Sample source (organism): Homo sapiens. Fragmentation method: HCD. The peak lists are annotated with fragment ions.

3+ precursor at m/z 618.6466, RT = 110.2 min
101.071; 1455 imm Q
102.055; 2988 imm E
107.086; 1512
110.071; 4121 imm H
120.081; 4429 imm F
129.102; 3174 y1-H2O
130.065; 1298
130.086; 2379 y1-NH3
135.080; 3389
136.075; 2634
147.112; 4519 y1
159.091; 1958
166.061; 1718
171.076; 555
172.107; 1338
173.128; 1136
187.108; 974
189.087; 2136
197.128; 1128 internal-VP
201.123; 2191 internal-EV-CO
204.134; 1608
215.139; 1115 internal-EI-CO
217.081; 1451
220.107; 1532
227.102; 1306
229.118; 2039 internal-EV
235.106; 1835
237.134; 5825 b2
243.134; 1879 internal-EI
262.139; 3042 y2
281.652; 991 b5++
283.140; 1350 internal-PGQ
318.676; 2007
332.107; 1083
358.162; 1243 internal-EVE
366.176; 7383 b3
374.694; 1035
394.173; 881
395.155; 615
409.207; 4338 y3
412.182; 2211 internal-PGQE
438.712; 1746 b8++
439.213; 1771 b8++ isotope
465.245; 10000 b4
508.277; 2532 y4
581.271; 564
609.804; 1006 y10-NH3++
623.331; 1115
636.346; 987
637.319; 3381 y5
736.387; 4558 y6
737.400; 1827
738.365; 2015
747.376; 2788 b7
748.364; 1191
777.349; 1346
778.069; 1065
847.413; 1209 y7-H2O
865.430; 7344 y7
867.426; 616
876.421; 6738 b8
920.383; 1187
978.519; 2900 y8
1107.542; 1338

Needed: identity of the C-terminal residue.
Lysine, K.

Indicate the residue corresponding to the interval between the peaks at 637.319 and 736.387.
Delta = 99.068; match: valine (V) (residue mass 99.068).

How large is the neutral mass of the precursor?
Multiplying (m/z − 1.00728) by 3 gives a neutral mass of 1852.918 Da.

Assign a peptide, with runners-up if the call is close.
VHEVPGQEIEVEVFDK
Certainty: very high
Also possible: none

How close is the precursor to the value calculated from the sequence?
Taking 618.6475 as the calculated m/z, the error equals -1.5 ppm.

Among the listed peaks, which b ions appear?
b2, b3, b4, b5, b7 and b8.

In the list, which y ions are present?
y1, y2, y3, y4, y5, y6, y7 and y8.